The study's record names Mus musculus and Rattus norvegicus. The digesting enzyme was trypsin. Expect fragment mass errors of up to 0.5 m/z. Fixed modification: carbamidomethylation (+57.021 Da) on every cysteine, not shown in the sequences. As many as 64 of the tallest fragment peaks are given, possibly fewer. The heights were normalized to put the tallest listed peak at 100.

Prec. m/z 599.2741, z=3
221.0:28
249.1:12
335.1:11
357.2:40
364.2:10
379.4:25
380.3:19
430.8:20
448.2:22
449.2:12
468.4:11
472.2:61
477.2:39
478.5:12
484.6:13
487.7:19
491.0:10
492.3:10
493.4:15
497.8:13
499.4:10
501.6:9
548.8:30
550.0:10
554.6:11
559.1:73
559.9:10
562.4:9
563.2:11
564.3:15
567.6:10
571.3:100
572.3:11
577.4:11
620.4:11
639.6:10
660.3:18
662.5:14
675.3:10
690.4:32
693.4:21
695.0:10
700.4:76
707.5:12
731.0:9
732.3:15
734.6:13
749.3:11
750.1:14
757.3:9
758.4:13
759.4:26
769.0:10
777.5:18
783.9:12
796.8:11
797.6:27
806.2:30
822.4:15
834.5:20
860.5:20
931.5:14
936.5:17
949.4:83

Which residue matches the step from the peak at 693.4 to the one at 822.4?
The difference is 129.0, which corresponds to glutamate (E), residue mass 129.0.

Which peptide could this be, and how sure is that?
ALYESEENCEVDPIK [confident, 99%]

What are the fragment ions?
357.2 y3 +PIK, 472.2 y4 +D, 571.3 y5 +V, 700.4 y6 +E, 860.5 y7 +C, 430.8 y7 2+, 487.7 y8 2+ +N, 660.3 y11 2+ +SEE, 477.2 b4, 564.3 b5 +S, 693.4 b6 +E, 822.4 b7 +E, 936.5 b8 +N, 548.8 b9 2+ +C, 769.0 b13 2+, 675.3 b6-H2O, 572.3 y5 isotope

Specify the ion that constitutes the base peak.
m/z 571.3 is y5: the last 5 residues (VDPIK), charge 1+.

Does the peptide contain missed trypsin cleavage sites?
No missed sites.

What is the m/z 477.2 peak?
m/z 477.2 is b4: the first 4 residues (ALYE), charge 1+.